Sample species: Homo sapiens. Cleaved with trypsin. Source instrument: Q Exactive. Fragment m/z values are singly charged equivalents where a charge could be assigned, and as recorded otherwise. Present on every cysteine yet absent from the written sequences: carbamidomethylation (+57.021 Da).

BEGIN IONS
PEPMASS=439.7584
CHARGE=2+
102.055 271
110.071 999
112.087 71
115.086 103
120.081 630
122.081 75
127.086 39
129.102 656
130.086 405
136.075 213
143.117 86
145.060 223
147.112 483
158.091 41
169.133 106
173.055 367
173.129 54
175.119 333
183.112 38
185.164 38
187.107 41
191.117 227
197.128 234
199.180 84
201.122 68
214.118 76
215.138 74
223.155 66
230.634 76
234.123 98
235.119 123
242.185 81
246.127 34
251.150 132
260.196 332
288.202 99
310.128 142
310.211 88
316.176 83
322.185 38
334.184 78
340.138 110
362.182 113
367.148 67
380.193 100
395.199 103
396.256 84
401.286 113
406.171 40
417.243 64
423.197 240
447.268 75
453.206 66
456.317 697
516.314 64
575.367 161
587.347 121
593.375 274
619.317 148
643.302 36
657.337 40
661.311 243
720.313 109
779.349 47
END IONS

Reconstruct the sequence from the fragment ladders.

A neutral mass of 877.502 Da follows from the precursor at m/z 439.7584 with charge 2+.

y series from the C-terminal end, starting value H2O + H+ (19.018):
y1 147.112: +128.094 = K
y2 260.196: +113.084 = L/I
y4 456.317: +196.121 = a gap, perhaps P + V
y5 593.375: +137.058 = H
End of the y ladder to MH+: 285.13 = a gap, perhaps E + R, or V + W

From a start of one proton (1.007), the b ions read from the N-terminal end:
b(n) 173.055: +172.048 = a gap, perhaps D + G
b(n) 423.197: +250.142 = a gap, perhaps H + L/I
b(n) 619.317: +196.120 = a gap, perhaps P + V
Gap between the last b ion and the whole peptide (MH+, less water): 241.18 = a gap, perhaps K + L/I

b 173.055 plus y 593.375 differs from the neutral mass plus two protons by 113.09 = L/I

These steps get as far as [172.048 Da]LH[196.120 Da]LK, leaving the gaps open. Leu and Ile weigh the same, so both are written L.

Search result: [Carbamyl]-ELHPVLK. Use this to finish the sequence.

[Carbamyl]-E accounts for the 172.048 gap (calc. 172.048).
PV accounts for the 196.120 gap (calc. 196.121).
Whole peptide: calculated 877.502 Da, measured 877.502.

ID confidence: 90%
Assigned peaks: 102.055 = imm. E, 110.071 = imm. H, 129.102 = y1-18, 130.086 = y1-17, 145.060 = a1, 147.112 = y1, 169.133 = int PV-28, 173.055 = b1, 197.128 = int PV, 223.155 = int LH-28, 235.119 = int HP, 242.185 = y2-18, 251.150 = int LH, 260.196 = y2, 310.211 = int PVL, 334.184 = int HPV, 395.199 = a3, 423.197 = b3, 447.268 = int LHPV, 456.317 = y4, 593.375 = y5, 619.317 = b5